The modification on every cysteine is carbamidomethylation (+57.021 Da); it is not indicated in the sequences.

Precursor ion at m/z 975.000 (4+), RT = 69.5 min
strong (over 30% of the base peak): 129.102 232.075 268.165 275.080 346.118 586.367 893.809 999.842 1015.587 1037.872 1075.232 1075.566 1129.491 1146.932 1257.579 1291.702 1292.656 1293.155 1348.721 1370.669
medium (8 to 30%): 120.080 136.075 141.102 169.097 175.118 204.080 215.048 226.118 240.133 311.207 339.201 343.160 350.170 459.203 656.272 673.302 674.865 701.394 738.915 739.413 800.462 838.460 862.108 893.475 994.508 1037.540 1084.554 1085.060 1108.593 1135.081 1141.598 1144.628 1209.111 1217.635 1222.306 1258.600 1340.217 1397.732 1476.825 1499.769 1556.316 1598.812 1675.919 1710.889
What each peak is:
120.080	immonium F
175.118	y1+
204.080	a2+
232.075	b2+
275.080	int. CN
339.201	y9+++
343.160	int. NLD
346.118	b3+
459.203	b4+
586.367	y5+
656.272	b6-NH3+
673.302	b6+
674.865	y12++
701.394	y6+
738.915	y13++
739.413	y13++ 13C
800.462	y7+
838.460	y15++
893.475	y24+++
893.809	y24+++ 13C
999.842	y27+++
1015.587	y9+
1037.540	y28+++
1037.872	y28+++ 13C
1075.232	y29+++
1075.566	y29+++ 13C
1144.628	y10+
1222.306	y33+++
1291.702	y11+
1348.721	y12+
1476.825	y13+
1675.919	y15+
1710.889	y31-NH3++
Assignment: ACNLDVILGFDGSRDQNVFVAQKGFESKVDAILNR at M+1
ID confidence: moderate, 80%
Could also be: ACNLDVILGFDGSRDQN(+0.98)VFVAQKGFESKVDAILNR (very weak, 5%)
Protein: Collagen alpha-3(VI) chain (COL6A3, P12111) | Residues: 1834-1868 | Organism: Homo sapiens | Precursor neutral mass: 3895.971 Da (M+1 peak)

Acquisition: Derived from Homo sapiens. Sample details: clinical group: histologically normal; time: fetal; material: ovary; extract: basic reversed-phase peptide fractionation; method: basic reversed-phase fractionation, LTQ Orbitrap Elite; fraction: 02. The digest was prepared with trypsin. Which fragmentation method? HCD.